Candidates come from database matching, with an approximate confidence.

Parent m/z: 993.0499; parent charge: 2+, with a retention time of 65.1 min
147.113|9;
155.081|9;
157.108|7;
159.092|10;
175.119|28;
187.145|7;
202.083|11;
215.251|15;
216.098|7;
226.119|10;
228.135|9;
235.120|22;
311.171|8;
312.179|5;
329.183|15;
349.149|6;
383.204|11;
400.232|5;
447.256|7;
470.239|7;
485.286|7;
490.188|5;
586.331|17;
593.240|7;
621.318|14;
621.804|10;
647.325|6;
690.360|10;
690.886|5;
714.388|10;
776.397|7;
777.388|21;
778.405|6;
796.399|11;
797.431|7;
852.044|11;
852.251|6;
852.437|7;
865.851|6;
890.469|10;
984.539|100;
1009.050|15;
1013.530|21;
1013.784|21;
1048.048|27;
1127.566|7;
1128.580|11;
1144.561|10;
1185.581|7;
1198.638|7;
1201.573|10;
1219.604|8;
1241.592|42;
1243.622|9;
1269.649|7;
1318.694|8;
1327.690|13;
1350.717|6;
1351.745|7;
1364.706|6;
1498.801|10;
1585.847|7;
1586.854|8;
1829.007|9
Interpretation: RGLSLGSAVNSPVLFSPAGR
P(correct): 60%
Could also be: -
Matched peaks: y(1) 175.119, y(4) 400.232, y(19) 1829.007, b(14) 1351.745, b(16) 1585.847, y(1)-H2O 157.108, y(4)-NH3 383.204, y(5)-NH3 470.239, y(10)-NH3 1013.530, y(11)-NH3 1127.566, parent-NH3 2+ 984.539, int. GSA 216.098, int. PAG 226.119, int. LGSA 329.183, b(16) isotope 1586.854

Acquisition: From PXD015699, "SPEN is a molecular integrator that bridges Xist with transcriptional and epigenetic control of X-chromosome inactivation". Sampled organism(s): Mus musculus. Recorded for this sample: material: nuclear extract; extract: GFP-trap immunoprecipitate. For digestion, trypsin was used. The mass spectrometer used was Q Exactive HF-X, with HCD as the fragmentation method.